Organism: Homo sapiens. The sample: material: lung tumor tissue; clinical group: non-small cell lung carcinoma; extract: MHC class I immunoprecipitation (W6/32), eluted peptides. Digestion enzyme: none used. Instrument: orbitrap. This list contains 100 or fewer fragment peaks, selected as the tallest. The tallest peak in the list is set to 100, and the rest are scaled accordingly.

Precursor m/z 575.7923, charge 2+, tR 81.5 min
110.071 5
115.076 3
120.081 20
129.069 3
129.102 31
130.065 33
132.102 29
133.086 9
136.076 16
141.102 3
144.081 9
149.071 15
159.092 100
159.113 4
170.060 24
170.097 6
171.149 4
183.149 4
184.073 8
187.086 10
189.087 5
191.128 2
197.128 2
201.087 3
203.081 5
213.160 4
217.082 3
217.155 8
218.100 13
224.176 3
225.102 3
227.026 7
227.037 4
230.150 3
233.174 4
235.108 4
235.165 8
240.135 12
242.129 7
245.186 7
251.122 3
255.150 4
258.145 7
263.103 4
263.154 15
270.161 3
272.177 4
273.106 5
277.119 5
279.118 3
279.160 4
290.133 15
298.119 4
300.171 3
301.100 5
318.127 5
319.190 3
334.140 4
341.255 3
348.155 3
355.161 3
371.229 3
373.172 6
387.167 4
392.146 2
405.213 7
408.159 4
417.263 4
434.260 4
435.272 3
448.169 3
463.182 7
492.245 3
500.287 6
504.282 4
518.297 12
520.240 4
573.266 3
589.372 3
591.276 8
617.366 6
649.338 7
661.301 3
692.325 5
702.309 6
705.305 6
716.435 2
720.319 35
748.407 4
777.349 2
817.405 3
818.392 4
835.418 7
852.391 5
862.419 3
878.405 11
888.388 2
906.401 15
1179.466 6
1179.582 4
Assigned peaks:
132.102: y1
245.186: y2
258.145: b2
373.172: b3
520.240: b4
591.276: b5
720.319: b6
906.401: b7
240.135: b2-H2O
355.161: b3-H2O
573.266: b5-H2O
702.309: b6-H2O
888.388: b7-H2O
230.150: a2
492.245: a4
692.325: a6
878.405: a7
334.140: internal DFA
348.155: internal FAE
387.167: internal AEW
392.146: internal EDF
463.182: internal EDFA
120.081: Imm-F
159.092: Imm-W
Peptide call: KEDFAEWLL - 0.99
Formula: C55H79N11O16 | Precursor error: -0.5 ppm | Matched intensity: 39% | Cleavages seen: 7 of 8 | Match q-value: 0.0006 | Protein: Calcium uptake protein 2, mitochondrial (MICU2, Q8IYU8) | Position in protein: 280-288 | Protein's organism: Homo sapiens | Measured neutral mass: 1149.570 Da